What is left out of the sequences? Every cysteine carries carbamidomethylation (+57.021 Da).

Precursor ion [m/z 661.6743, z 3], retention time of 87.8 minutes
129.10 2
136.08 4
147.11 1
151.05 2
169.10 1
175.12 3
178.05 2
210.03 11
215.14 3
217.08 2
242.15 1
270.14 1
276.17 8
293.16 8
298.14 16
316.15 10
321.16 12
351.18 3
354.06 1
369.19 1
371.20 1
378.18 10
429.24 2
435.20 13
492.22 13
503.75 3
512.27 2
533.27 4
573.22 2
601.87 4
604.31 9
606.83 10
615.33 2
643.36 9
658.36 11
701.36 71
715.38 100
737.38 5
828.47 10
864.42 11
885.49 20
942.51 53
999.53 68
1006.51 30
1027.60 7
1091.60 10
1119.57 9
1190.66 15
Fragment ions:
  136.08 Y immonium
  175.12 y_1
  242.15 int. ALG
  276.17 y_2
  351.18 y_7^2+
  533.27 y_5
  604.31 y_6
  701.36 y_7
  864.42 y_8
  1006.51 b_10
Plausible peptides:
* LGGRYM[+15.9949]ALGALYPAAADTR (0.90)
Modified residues: oxidation on M6
Mass error: -1.7 ppm
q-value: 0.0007
Order taken from the database: L1-A10, A15-D17

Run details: Organism of origin: Chlamydomonas reinhardtii. Lipid droplets were isolated from nitrogen-starved Chlamydomonas reinhardtii wild type and two abhd1 insertional knockout mutants. Label-free proteomics compares the LD protein composition between the mutants and wild type, with three replicates each. The sample: material: isolated lipid droplets; treatment: nitrogen starvation; genotype: wild type. The proteins underwent trypsin digestion. Mass spectrometer: Q Exactive HF.